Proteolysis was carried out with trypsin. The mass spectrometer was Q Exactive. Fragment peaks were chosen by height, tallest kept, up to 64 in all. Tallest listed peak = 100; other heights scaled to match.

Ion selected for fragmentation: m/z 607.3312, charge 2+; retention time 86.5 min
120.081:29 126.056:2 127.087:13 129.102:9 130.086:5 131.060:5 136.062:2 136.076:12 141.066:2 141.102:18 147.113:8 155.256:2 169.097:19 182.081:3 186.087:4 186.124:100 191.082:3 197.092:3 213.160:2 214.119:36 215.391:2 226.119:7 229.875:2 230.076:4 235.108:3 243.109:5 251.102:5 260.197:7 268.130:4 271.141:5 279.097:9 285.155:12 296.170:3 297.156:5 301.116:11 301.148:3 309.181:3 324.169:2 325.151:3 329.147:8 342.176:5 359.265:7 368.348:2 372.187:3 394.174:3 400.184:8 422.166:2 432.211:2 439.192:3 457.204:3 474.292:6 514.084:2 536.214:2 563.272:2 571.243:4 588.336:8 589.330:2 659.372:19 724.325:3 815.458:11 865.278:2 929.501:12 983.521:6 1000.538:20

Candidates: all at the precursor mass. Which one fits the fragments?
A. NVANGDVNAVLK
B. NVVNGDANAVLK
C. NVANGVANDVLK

C. Matched fragment ions of the b and y series: 9 for A, 5 for B and 11 for C.

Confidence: high
Interpreted peaks:
129.102 → y1-H2O
130.086 → y1-NH3
147.113 → y1
186.087 → int. AN
186.124 → a2
197.092 → b2-NH3
213.160 → int. VL
214.119 → b2
230.076 → int. ND
243.109 → int. ANG
260.197 → y2
268.130 → b3-NH3
271.141 → int. NGV
285.155 → b3
301.116 → int. AND
329.147 → int. NDV
342.176 → int. VANG
359.265 → y3
400.184 → int. VAND
439.192 → b5-NH3
474.292 → y4
588.336 → y5
659.372 → y6
815.458 → y8
929.501 → y9
983.521 → y10-NH3
1000.538 → y10